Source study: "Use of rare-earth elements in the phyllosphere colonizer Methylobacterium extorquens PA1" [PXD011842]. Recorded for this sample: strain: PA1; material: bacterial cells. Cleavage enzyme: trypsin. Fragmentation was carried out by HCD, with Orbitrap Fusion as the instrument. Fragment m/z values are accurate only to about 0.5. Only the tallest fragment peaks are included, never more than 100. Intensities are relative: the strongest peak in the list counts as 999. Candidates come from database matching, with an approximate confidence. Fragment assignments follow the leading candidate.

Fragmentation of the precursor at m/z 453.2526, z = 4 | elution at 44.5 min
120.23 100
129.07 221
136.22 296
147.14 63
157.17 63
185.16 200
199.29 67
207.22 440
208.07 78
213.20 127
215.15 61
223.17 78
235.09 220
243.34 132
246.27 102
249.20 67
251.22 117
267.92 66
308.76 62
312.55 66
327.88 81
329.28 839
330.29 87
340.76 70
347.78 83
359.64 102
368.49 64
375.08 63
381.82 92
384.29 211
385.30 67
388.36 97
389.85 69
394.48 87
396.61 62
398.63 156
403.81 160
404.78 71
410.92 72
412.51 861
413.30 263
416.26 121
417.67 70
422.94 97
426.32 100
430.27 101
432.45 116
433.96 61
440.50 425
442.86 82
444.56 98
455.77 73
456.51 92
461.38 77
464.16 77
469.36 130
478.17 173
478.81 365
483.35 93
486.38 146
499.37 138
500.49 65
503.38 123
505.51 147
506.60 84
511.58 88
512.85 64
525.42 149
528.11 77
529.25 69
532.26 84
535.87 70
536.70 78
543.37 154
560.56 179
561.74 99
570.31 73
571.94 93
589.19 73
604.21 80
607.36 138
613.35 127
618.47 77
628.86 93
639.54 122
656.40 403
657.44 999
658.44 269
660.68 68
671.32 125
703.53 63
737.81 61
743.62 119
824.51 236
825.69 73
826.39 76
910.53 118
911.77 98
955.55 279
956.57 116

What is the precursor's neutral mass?
1808.981 Da, the result of (m/z minus 1.00728) times 4.

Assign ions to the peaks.
147.14: y1, 246.27: y2, 416.26: y4, 503.38: y5, 560.56: y6, 657.44: y7, 329.28: y7^2+, 824.51: b8, 955.55: b9, 486.38: y5-NH3, 543.37: y6-NH3, 658.44: y7 iso1, 825.69: b8 iso1, 956.57: b9 iso1

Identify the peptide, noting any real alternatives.
1) KVHDSVSAMVVPGSGLVK: 99%

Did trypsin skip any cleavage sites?
Yes: after K1 (1 in all).

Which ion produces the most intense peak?
The peak at m/z 657.44 is assigned to y7, which represents the last 7 residues (PGSGLVK), charge 1+.

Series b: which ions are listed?
b8 and b9.

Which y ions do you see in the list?
y1, y2, y4, y5, y6 and y7.